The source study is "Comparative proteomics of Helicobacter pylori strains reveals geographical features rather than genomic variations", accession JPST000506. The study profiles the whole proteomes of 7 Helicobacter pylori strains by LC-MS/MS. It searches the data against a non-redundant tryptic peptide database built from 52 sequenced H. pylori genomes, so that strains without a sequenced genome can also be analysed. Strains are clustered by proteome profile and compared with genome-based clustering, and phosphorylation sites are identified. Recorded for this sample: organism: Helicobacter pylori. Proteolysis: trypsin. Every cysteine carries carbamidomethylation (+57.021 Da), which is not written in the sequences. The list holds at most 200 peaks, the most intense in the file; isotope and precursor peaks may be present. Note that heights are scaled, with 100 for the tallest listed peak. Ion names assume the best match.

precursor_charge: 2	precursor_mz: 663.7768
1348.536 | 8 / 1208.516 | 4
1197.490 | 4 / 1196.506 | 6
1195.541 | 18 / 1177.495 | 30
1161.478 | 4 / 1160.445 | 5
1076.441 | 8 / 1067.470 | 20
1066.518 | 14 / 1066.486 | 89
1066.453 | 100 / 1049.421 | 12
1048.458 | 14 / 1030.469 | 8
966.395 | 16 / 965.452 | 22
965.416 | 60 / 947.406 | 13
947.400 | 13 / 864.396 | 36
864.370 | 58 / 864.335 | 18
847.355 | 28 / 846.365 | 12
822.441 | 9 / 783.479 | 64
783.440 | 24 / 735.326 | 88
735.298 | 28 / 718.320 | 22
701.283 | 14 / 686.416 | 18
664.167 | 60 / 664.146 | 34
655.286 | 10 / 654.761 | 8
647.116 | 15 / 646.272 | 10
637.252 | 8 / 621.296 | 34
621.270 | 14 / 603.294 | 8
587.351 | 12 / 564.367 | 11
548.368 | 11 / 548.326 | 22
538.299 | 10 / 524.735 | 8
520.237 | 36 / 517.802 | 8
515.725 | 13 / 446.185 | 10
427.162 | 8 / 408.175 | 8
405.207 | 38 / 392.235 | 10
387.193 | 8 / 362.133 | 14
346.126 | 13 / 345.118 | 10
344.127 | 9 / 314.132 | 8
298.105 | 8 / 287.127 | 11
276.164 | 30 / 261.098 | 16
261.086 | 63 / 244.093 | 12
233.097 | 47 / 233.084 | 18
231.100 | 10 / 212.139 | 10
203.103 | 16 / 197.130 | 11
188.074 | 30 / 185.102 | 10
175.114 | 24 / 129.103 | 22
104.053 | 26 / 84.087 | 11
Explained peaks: 1066.453 y9+, 735.326 y6+, 261.086 b2+, 965.416 y8+, 864.370 y7+, 233.097 a2+, 405.207 y3+, 520.237 y4+, 621.296 y5+, 1177.495 y10-H2O+, 276.164 y2+, 847.355 y7-NH3+, 104.053 imm. M, 203.103 internal TT, 362.133 b3+, 1048.458 y9-H2O+, 346.126 internal TDE, 947.406 y8-H2O+, 244.093 internal EN, 846.365 y7-H2O+, 1049.421 y9-NH3+, 446.185 internal TTEN, 344.127 b3-H2O+, 387.193 y3-H2O+, 524.735 y9-H2O++, 654.761 precursor-H2O++
First choice: METTENTDETR
Estimated confidence: secure, 99%
Alternatives: n/a
Monoisotopic mass: 1325.5405 Da; Mass error: -1.1 ppm; Explained intensity: 46%; Bond coverage: 8 of 10; Residues the ladder does not order: M1-E2, T10-R11